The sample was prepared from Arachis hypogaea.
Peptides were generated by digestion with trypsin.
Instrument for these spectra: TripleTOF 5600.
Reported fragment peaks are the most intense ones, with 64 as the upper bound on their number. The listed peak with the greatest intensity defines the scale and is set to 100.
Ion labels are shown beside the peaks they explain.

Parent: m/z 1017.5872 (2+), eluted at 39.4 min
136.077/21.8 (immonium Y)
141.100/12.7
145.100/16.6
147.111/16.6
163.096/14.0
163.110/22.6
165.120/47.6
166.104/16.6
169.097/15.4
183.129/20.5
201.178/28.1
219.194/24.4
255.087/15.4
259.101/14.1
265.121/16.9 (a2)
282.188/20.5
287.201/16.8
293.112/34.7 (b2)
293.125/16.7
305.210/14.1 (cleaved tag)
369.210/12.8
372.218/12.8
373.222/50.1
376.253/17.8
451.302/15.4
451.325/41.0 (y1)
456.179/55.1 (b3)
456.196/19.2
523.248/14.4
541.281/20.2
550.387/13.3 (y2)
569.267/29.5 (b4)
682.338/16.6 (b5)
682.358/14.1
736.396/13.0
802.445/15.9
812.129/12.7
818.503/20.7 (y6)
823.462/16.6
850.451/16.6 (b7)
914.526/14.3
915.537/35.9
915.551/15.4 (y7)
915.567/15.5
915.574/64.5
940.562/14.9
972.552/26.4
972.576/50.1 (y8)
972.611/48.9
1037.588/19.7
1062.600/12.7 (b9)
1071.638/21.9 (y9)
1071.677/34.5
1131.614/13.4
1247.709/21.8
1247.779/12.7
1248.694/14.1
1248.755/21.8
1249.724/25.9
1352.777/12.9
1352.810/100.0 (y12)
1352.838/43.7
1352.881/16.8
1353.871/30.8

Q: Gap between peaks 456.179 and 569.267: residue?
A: Taking the difference yields 113.088, in agreement with leucine or isoleucine (L/I), residue mass 113.084.

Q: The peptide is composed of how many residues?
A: The peptide is 17 residues long.

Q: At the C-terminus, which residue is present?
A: Lysine, K.

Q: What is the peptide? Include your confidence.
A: EYYILPAIVGPPGGGVK[iTRAQ8plex] - 0.98